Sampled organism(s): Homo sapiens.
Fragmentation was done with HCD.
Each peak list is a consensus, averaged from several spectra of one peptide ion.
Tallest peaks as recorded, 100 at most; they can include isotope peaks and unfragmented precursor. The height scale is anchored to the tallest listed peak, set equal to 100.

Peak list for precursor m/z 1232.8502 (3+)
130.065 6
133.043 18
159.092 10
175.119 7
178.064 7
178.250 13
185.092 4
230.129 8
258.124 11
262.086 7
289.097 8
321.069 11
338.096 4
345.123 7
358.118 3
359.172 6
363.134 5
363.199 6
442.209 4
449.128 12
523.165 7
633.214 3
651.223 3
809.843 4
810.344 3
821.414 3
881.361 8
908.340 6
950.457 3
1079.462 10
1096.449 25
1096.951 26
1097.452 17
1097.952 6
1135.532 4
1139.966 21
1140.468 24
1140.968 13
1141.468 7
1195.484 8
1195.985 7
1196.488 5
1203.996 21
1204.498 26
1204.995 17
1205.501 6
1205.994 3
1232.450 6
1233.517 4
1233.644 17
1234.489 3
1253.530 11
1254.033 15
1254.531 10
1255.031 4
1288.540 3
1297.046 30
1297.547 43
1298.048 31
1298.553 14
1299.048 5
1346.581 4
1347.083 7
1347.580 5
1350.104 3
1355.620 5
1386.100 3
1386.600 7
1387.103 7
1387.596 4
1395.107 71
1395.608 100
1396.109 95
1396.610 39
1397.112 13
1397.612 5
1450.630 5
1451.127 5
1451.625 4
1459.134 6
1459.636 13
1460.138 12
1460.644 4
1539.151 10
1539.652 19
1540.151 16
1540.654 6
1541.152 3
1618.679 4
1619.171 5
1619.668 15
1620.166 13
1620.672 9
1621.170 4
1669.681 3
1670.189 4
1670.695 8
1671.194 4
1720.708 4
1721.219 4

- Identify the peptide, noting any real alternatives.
  WATTC[Carbamidomethyl]C[Carbamidomethyl]QPVSVQSPC[Carbamidomethyl]C[Carbamidomethyl]RPPC[Carbamidomethyl]GQPTPC[Carbamidomethyl]STTC[Carbamidomethyl]R [0.99]

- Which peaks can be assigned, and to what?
  y1 at 175.119; y7 at 881.361; y9 at 1079.462; y14 at 1618.679; y14 2+ at 809.843; y18 2+ at 1096.449; y19 2+ at 1139.966; y20 2+ at 1203.996; y21 2+ at 1253.530; y22 2+ at 1297.046; y23 2+ at 1346.581; y24 2+ at 1395.107; y25 2+ at 1459.134; y26 2+ at 1539.151; y28 2+ at 1669.681; b2 at 258.124; b3 at 359.172; b7 at 908.340; y20-NH3 2+ at 1195.484; y22-NH3 2+ at 1288.540; y24-H2O 2+ at 1386.100; y24-NH3 2+ at 1386.600; y25-NH3 2+ at 1450.630; b4-H2O at 442.209; a2 at 230.129; int. SP at 185.092; int. TC[Carbamidomethyl] at 262.086; int. C[Carbamidomethyl]Q at 289.097; int. C[Carbamidomethyl]C[Carbamidomethyl] at 321.069; int. SPC[Carbamidomethyl] at 345.123; int. TTC[Carbamidomethyl] at 363.134; int. C[Carbamidomethyl]C[Carbamidomethyl]Q at 449.128; int. TTC[Carbamidomethyl]C[Carbamidomethyl] at 523.165; imm(C(cam)) at 133.043; imm(W) at 159.092; y14 2+ isotope at 810.344; y18 2+ isotope at 1096.951; y18 2+ 2nd isotope at 1097.452; y18 2+ 3rd isotope at 1097.952; y19 2+ isotope at 1140.468; y19 2+ 2nd isotope at 1140.968; y19 2+ 3rd isotope at 1141.468; y20-NH3 2+ isotope at 1195.985; y20-NH3 2+ 2nd isotope at 1196.488; y20 2+ isotope at 1204.498; y20 2+ 2nd isotope at 1204.995; y20 2+ 3rd isotope at 1205.501; y21 2+ isotope at 1254.033; y21 2+ 2nd isotope at 1254.531; y21 2+ 3rd isotope at 1255.031; y22 2+ isotope at 1297.547; y22 2+ 2nd isotope at 1298.048; y22 2+ 3rd isotope at 1298.553; y23 2+ isotope at 1347.083; y23 2+ 2nd isotope at 1347.580; y24-NH3 2+ isotope at 1387.103; y24-NH3 2+ 2nd isotope at 1387.596; y24 2+ isotope at 1395.608; y24 2+ 2nd isotope at 1396.109; y24 2+ 3rd isotope at 1396.610; y25-NH3 2+ isotope at 1451.127; y25-NH3 2+ 2nd isotope at 1451.625; y25 2+ isotope at 1459.636; y25 2+ 2nd isotope at 1460.138; y25 2+ 3rd isotope at 1460.644; y26 2+ isotope at 1539.652; y26 2+ 2nd isotope at 1540.151; y26 2+ 3rd isotope at 1540.654; y28 2+ isotope at 1670.189; y28 2+ 2nd isotope at 1670.695; y28 2+ 3rd isotope at 1671.194

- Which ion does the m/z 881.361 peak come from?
  That's y7 at m/z 881.361, in other words the last 7 residues (PCSTTCR), charge 1+.

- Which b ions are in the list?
  b2, b3 and b7.

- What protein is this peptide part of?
  Keratin-associated protein 2-1 (KRTAP2-1, Q9BYU5), residues 94 to 124 (other genes whose proteins hold it: 2).